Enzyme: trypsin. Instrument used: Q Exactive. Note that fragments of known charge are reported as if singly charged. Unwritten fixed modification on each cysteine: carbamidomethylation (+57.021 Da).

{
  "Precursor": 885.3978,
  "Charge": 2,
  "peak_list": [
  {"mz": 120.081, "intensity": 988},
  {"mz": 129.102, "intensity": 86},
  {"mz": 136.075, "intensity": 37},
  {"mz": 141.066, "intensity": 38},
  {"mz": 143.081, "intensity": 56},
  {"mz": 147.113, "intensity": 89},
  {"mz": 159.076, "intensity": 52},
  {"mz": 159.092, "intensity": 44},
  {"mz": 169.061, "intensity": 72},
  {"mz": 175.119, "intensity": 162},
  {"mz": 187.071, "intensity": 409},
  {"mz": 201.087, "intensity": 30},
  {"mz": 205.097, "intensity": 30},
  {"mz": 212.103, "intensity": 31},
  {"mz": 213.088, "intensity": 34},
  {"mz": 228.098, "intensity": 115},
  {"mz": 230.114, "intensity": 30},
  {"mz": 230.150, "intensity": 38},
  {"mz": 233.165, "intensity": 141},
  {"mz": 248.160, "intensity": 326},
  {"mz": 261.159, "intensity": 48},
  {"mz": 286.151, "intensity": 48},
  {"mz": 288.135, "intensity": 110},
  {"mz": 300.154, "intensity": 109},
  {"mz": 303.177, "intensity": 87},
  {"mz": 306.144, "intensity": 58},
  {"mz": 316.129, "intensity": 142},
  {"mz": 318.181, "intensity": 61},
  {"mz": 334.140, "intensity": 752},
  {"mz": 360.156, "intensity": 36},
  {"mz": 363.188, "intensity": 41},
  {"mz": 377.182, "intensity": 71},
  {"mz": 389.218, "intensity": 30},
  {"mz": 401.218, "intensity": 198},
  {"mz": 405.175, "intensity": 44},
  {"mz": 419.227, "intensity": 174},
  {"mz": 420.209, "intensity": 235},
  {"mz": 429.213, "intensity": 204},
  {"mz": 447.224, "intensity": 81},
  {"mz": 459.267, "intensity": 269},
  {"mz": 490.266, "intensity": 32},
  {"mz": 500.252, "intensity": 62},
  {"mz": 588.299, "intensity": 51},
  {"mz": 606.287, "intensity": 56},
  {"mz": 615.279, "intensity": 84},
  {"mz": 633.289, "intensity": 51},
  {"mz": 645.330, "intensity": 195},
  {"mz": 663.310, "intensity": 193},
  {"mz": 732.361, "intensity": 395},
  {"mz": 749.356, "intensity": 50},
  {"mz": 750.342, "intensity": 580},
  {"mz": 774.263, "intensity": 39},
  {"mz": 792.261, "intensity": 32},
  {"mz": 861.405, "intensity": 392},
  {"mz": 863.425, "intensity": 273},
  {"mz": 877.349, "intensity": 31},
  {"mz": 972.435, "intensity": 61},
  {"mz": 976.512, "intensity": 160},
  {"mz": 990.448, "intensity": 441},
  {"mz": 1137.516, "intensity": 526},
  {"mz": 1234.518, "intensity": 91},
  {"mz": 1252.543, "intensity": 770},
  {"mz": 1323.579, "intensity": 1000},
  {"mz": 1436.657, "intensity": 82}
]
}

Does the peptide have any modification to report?
Negative.

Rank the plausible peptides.
EGFIADFEESGEGVQR
Match confidence: probable

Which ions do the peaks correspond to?
  120.081 Imm-F
  159.076 a2
  169.061 b2-18
  175.119 y1
  187.071 b2
  205.097 int(GF)
  233.165 int(FI-28)
  261.159 int(FI)
  286.151 y2-17
  300.154 int(IAD)
  303.177 y2
  306.144 a3
  316.129 b3-18
  318.181 int(GFI)
  334.140 b3
  389.218 int(GFIA)
  419.227 a4
  429.213 b4-18
  447.224 b4
  459.267 y4
  500.252 b5-18
  615.279 b6-18
  633.289 b6
  645.330 y6
  732.361 y7
  861.405 y8
  972.435 y9-18
  990.448 y9
  1137.516 y10
  1252.543 y11
  1323.579 y12
  1436.657 y13